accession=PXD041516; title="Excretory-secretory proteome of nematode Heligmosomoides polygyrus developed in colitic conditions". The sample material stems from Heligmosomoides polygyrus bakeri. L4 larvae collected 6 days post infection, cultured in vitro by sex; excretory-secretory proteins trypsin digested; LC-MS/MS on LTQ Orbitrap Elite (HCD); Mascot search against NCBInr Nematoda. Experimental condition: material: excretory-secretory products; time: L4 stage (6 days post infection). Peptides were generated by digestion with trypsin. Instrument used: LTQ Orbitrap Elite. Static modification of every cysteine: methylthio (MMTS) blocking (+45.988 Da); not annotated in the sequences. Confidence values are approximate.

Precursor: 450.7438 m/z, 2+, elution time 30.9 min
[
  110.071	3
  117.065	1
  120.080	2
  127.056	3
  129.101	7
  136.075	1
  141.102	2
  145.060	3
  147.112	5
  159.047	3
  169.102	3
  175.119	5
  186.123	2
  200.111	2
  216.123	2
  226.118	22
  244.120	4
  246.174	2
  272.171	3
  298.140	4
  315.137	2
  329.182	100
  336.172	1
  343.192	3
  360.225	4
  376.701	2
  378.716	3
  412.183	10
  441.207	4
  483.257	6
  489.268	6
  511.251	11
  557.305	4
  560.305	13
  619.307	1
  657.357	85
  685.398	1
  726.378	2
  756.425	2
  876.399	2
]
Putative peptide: GSVPAENVK
Estimated probability: 99%
Mods: none
Elemental formula: C38H65N11O14
Share of listed intensity explained: 81%
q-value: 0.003
Organism: Heligmosomoides polygyrus
Precursor neutral mass: 899.473 Da
Specificity: one end was not made by the enzyme
Order not shown by the fragments: G1-S2, N7-V8
Identified fragments:
- a2+, 117.065
- y1-H2O+, 129.101
- b2+, 145.060
- y1+, 147.112
- b3-H2O+, 226.118
- internal-PAE, 298.140
- y6++, 329.182
- y3+, 360.225
- y7++, 378.716
- internal-PAEN, 412.183
- y4+, 489.268
- internal-PAENV, 511.251
- y5+, 560.305
- y6+, 657.357
- y7+, 756.425